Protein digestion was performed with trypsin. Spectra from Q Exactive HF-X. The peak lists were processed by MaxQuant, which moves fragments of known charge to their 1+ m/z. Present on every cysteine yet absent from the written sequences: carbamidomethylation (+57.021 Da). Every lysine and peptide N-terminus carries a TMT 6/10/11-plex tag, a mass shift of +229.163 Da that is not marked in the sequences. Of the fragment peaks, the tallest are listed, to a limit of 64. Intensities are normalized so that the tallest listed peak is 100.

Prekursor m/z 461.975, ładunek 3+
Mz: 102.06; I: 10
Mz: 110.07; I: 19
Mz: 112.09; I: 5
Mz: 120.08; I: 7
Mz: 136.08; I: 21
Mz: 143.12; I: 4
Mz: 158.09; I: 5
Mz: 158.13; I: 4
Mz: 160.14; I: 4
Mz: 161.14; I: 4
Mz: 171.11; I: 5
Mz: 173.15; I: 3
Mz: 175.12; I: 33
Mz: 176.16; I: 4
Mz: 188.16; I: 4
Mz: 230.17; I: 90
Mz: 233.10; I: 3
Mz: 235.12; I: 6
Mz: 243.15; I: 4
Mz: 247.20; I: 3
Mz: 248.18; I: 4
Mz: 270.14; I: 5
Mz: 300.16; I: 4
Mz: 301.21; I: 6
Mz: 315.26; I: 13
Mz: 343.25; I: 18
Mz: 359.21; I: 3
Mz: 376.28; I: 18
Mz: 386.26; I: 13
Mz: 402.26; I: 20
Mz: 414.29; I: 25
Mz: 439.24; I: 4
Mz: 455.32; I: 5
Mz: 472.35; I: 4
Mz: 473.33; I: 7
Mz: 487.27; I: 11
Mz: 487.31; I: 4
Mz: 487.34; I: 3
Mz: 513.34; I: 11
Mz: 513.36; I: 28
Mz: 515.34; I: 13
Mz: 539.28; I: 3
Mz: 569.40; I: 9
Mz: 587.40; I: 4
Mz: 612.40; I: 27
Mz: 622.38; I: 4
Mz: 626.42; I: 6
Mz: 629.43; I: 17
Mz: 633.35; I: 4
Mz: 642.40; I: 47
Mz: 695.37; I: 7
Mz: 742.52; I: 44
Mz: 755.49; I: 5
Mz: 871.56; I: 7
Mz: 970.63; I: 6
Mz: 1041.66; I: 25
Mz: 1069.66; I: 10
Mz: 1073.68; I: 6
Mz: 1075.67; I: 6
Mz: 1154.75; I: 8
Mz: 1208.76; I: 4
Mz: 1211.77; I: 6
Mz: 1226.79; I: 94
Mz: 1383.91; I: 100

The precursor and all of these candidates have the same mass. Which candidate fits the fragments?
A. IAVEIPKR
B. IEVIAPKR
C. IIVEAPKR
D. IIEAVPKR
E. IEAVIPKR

A fits best. The matched b and y ions number 11 for A, 5 for B, 5 for C, 5 for D and 7 for E.

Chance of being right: 99%
Fragment matches: 102.06 is E immonium, 112.09 is R-NH3 immonium, 158.09 is y(1)-NH3, 175.12 is y(1), 230.17 is cleaved tag, 300.16 is internal AVE, 315.26 is a(1), 343.25 is b(1), 414.29 is b(2), 513.36 is b(3), 612.40 is y(3)-NH3, 629.43 is y(3), 642.40 is b(4), 742.52 is y(4), 755.49 is b(5), 871.56 is y(5), 970.63 is y(6), 1041.66 is y(7), 1383.91 is precursor